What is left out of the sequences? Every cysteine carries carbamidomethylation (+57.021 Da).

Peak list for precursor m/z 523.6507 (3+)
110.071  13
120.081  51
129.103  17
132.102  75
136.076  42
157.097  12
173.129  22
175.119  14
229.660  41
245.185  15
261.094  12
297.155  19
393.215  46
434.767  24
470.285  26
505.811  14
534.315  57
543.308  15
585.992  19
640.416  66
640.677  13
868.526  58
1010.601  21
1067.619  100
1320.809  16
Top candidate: VVRTALLDAAGVASLL
Certainty: 90%
Modifications: none
Formula: C70H125N19O21
Mass error: +0.3 ppm
Backbone bonds with an ion: 7 of 15
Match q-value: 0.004
Species: Mus musculus
Precursor neutral mass: 1567.930 Da
Order not fixed by the main ion series: V1-L6, L7-D8, V12-S14
Peak assignments:
mz,ion
129.103,GV-CO internal
132.102,y1
157.097,GV internal
245.185,y2
434.767,b8(2+)
470.285,b9(2+)
534.315,b11(2+)
640.416,b6
868.526,b8
1010.601,b10
1067.619,b11

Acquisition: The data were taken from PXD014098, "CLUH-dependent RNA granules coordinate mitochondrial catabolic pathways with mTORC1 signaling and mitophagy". In terms of species, the sample is from Mus musculus. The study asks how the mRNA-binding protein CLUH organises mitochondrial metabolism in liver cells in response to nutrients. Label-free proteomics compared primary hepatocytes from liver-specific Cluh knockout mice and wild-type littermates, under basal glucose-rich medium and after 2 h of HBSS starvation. Experimental condition: material: primary hepatocytes; genotype: liver-specific Cluh knockout. Proteins were cut into peptides with trypsin. The measurements used Q Exactive as the mass spectrometer and HCD for fragmentation.